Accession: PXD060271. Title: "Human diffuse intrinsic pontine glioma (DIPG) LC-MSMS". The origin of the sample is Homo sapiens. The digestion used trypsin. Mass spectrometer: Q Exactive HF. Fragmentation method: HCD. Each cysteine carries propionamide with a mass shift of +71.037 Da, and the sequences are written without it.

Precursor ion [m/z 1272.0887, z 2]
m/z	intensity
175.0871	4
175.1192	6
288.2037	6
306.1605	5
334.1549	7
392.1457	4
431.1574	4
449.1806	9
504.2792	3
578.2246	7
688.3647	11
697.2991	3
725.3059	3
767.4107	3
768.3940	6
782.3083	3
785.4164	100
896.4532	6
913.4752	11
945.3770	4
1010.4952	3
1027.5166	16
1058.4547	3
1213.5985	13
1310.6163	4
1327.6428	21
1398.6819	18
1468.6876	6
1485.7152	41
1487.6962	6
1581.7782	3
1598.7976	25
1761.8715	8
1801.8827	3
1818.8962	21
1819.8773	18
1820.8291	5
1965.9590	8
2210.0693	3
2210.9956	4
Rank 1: FWDEFGYLSANWNQPPSSELR
Estimated probability: 0.99
Chemical formula: C118H159N29O35 | Calculated mass: 2542.1553 Da | Mass error: +3.0 ppm | Intensity explained: 89% | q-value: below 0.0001 | Source protein: ATPase MORC2 (MORC2, Q9Y6X9) | Location: 464-484 | Protein's organism: Homo sapiens | Observed mass: 2542.163 Da
Matched peaks: y1 at 175.1192, y2 at 288.2037, y4 at 504.2792, y6 at 688.3647, y7 at 785.4164, y8 at 913.4752, y9 at 1027.5166, y10 at 1213.5985, y11 at 1327.6428, y12 at 1398.6819, y13 at 1485.7152, y14 at 1598.7976, y15 at 1761.8715, y16 at 1818.8962, y17 at 1965.9590, b2 at 334.1549, b3 at 449.1806, b4 at 578.2246, b6 at 782.3083, b7 at 945.3770, b8 at 1058.4547, y7-H2O at 767.4107, y7-NH3 at 768.3940, y8-NH3 at 896.4532, y9-NH3 at 1010.4952, y11-NH3 at 1310.6163, y13-NH3 at 1468.6876, y14-NH3 at 1581.7782, a2 at 306.1605, int(DEF) at 392.1457, int(WDE) at 431.1574